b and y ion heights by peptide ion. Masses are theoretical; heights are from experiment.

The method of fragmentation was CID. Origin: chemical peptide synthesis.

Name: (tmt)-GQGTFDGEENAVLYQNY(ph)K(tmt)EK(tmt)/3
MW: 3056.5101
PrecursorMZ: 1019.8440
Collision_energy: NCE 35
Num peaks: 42
376.276 29 y1+
415.250 4 b2+
431.792 5 y3++
472.272 9 b3+
505.318 3 y2+
553.307 14 y4++
573.319 16 b4+
610.328 7 y5++
674.357 3 y6++
720.388 15 b5+
755.889 33 y7++
812.431 35 y8++
835.415 100 b6+
861.965 18 y9++
862.576 30 y3+
892.436 19 b7+
897.484 19 y10++
954.505 29 y11++
1021.479 5 b8+
1083.548 5 y13++
1105.606 10 y4+
1112.059 93 y14++
1150.521 18 b9+
1169.572 11 y15++
1219.649 12 y5+
1243.106 2 y16++
1264.564 10 b10+
1277.107 4 b18++
1293.630 8 y17++
1322.141 9 y18++
1335.601 13 b11+
1341.628 33 b19++
1347.707 5 y6+
1386.170 3 y19++
1434.670 26 b12+
1510.771 12 y7+
1547.754 13 b13+
1623.855 8 y8+
1710.817 5 b14+
1722.923 3 y9+
1793.960 1 y10+
1838.876 4 b15+

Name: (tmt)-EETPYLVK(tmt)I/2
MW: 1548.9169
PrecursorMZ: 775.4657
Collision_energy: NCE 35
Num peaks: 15
359.213 19 b1+
488.255 48 b2+
489.360 41 y2+
588.428 22 y3+
589.303 52 b3+
686.356 1 b4+
701.512 15 y4+
709.918 100 b8++
849.419 15 b5+
864.576 6 y5+
961.628 79 y6+
962.503 58 b6+
1061.572 30 b7+
1062.676 47 y7+
1191.719 16 y8+

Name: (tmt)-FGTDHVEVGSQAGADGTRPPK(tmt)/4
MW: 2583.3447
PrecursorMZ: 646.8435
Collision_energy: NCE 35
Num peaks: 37
376.276 3 y1+
377.239 1 b1+
394.200 58 b5++
434.260 2 b2+
442.779 53 y6++
443.735 40 b6++
473.328 1 y2+
500.293 5 y7++
508.256 90 b7++
523.956 2 y14+++
535.308 5 b3+
557.790 36 b8++
564.322 45 y9++
570.381 7 y3+
586.301 23 b9++
599.841 38 y10++
629.817 9 b10++
650.335 12 b4+
663.870 10 y11++
672.331 4 b18+++
693.846 13 b11++
707.386 29 y12++
726.482 4 y4+
729.365 20 b12++
735.897 100 y13++
736.712 26 y20+++
757.875 3 b13++
785.431 63 y14++
787.394 20 b5+
793.394 3 b14++
849.952 81 y15++
850.908 42 b15++
884.552 5 y6+
886.462 4 b6+
899.486 13 y16++
1015.505 2 b7+
1114.573 2 b8+

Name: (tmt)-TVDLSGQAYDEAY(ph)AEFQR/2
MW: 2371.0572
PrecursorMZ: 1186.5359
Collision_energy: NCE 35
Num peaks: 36
430.286 14 b2+
450.246 12 y3+
545.313 100 b3+
579.289 9 y4+
604.735 2 y9++
650.326 30 y5+
658.397 23 b4+
721.785 2 y11++
745.429 19 b5+
785.814 6 y12++
802.451 15 b6+
814.325 5 y13++
857.841 6 y14++
893.355 17 y6+
914.383 10 y15++
930.509 35 b7+
964.392 34 y7+
971.896 4 y16++
1001.547 38 b8+
1021.431 7 y17++
1093.435 29 y8+
1164.610 84 b9+
1208.462 27 y9+
1279.637 93 b10+
1371.525 33 y10+
1408.679 26 b11+
1442.562 30 y11+
1479.716 16 b12+
1570.621 2 y12+
1627.642 21 y13+
1714.674 22 y14+
1722.746 11 b13+
1793.783 7 b14+
1827.759 57 y15+
1922.826 7 b15+
1942.786 10 y16+

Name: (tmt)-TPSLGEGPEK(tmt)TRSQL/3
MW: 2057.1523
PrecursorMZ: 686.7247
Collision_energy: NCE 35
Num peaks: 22
331.218 11 b1+
481.303 12 y6++
503.294 2 y4+
515.303 4 b3+
594.351 8 y8++
604.341 5 y5+
622.862 97 y9++
628.387 9 b4+
715.894 8 y11++
727.916 8 b10++
772.436 5 y12++
778.440 4 b11++
814.451 37 b6+
815.952 17 y13++
856.491 5 b12++
864.478 100 y14++
871.472 4 b7+
961.599 2 y6+
1090.642 1 y7+
1097.568 4 b9+
1187.695 1 y8+
1244.716 2 y9+

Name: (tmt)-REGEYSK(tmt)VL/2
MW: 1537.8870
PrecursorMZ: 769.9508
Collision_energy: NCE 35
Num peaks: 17
231.170 1 y2+
386.271 25 b1+
515.314 12 b2+
572.335 9 b3+
577.319 2 y8++
588.428 12 y3+
654.869 100 b7++
675.460 18 y4+
701.378 56 b4+
704.403 80 b8++
838.524 66 y5+
864.441 6 b5+
951.473 6 b6+
967.566 5 y6+
1024.588 40 y7+
1153.630 38 y8+
1308.731 2 b7+

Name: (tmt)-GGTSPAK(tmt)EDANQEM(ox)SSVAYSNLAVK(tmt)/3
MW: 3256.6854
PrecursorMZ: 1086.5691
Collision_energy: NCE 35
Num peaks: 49
344.213 2 b2+
376.276 30 y1+
445.261 5 b3+
475.344 14 y2+
529.324 5 b7++
532.293 9 b4+
546.381 23 y3+
593.845 11 b8++
651.359 100 b9++
659.465 9 y4+
684.390 2 y11++
686.877 9 b10++
743.899 11 b11++
773.508 64 y5+
807.928 16 b12++
860.540 25 y6+
872.449 39 b13++
886.458 9 y14++
943.480 5 y15++
945.967 16 b14++
978.999 5 y16++
989.483 9 b15++
1023.604 52 y7+
1032.999 11 b16++
1036.512 16 y17++
1057.641 9 b7+
1094.641 20 y8+
1118.052 34 b18++
1186.683 5 b8+
1193.709 11 y9+
1199.583 25 b19++
1243.099 9 b20++
1279.662 2 y19++
1280.741 11 y10+
1300.121 14 b21++
1301.710 20 b9+
1315.181 2 y20++
1356.663 14 b22++
1363.707 7 y21++
1367.773 7 y11+
1372.747 7 b10+
1392.182 20 b23++
1407.223 5 y22++
1441.716 7 b24++
1486.790 5 b11+
1514.809 7 y12+
1643.851 2 y13+
1743.891 2 b13+
1956.990 9 y16+